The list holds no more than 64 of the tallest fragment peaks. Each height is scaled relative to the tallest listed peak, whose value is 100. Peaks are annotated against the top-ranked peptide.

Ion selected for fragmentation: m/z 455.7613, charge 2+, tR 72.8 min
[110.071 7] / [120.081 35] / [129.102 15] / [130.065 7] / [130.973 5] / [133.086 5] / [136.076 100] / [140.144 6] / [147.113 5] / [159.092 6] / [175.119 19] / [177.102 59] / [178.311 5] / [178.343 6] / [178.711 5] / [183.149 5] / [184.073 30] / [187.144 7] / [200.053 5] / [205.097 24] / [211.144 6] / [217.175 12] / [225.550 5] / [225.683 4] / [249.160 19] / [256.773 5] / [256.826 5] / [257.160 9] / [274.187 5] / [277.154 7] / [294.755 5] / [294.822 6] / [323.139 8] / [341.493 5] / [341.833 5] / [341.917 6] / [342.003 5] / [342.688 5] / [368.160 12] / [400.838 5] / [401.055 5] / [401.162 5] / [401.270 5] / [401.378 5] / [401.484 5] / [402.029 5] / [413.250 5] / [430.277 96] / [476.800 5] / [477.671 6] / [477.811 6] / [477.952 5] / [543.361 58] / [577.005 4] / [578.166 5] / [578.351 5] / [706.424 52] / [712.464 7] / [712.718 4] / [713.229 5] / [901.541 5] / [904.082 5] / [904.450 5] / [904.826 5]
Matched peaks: 120.081: imm. F; 136.076: imm. Y; 175.119: y1; 177.102: a2; 205.097: b2; 249.160: int(YL-CO); 257.160: y2-NH3; 274.187: y2; 277.154: int(YL); 368.160: b3; 413.250: y4-NH3; 430.277: y4; 543.361: y5; 706.424: y6
Candidates, best first:
1. GFYLGVVR (confidence 98%)
Elemental formula: C44H67N11O10; Theoretical neutral mass: 909.5072 Da; Error: +0.9 ppm; Matched intensity: 62%; Bonds covered: 5 of 7; Protein's organism: Phaffia rhodozyma; Residues whose order the peaks leave open: G1-F2, G5-V6

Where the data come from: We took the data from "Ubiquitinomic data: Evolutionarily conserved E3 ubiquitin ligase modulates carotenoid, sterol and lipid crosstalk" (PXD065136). The sample was sourced from Phaffia rhodozyma. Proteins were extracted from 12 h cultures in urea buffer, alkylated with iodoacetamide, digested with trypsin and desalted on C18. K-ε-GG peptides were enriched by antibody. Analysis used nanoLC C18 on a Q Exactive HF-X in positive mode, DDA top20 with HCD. Recorded for this sample: strain: CBS 6938; material: cells; time: 12 h culture; extract: K-ε-GG ubiquitin remnant peptide enrichment. Digest: trypsin. MS instrument: Q Exactive HF-X | fragmentation: HCD.